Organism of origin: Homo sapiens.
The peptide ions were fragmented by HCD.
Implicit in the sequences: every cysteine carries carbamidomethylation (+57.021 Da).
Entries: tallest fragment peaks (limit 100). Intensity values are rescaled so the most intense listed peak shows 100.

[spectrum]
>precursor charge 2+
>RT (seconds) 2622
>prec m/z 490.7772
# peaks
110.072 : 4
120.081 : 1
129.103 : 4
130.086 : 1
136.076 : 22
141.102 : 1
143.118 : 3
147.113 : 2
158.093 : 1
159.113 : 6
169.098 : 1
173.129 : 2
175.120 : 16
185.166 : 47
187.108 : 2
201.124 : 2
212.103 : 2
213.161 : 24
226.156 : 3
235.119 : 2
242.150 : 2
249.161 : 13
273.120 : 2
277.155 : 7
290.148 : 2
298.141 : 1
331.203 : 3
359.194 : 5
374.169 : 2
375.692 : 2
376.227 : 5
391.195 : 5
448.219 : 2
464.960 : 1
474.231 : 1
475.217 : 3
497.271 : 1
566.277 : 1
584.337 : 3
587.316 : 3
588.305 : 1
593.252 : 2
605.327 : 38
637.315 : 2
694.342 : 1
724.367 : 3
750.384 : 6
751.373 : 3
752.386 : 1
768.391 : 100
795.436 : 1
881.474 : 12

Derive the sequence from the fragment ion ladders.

The precursor m/z of 490.7772 at charge 2+ translates to a neutral mass of 979.540 Da.

Reading from the C-terminal end, the y series starts at water plus a proton (19.018):
y1 175.120: +156.102 = R
y2 290.148: +115.028 = D
y3 391.195: +101.047 = T
y5 605.327: +214.132 = a gap (could be L/I + T, in either order)
y6 768.391: +163.064 = Y
y7 881.474: +113.083 = L/I
MH+ exceeds the last y ion by 99.07, corresponding to V

b series, read from the N-terminus, starting from a proton (1.007):
b2 213.161: +212.154 = a gap (could be L/I + V, in either order)
b3 376.227: +163.066 = Y

What the steps support is VLY{214.132}TDR; they leave the rest open. L = Leu or Ile.

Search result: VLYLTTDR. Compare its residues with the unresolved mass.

The gap of 214.132 is LT, calculated 214.132.
Whole peptide: calculated 979.534 Da, measured 979.540.

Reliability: 99%
Fragment assignments:
ion	m/z
imm(Y)	136.076
y1-NH3+	158.093
y1+	175.120
a2+	185.166
b2+	213.161
int LY-CO	249.161
y2-NH3+	273.120
int LY	277.155
y2+	290.148
y3-NH3+	374.169
y6-H2O++	375.692
b3+	376.227
y3+	391.195
y4-H2O+	474.231
y4-NH3+	475.217
y5-H2O+	587.316
y5-NH3+	588.305
y5+	605.327
y6-H2O+	750.384
y6+	768.391
y7+	881.474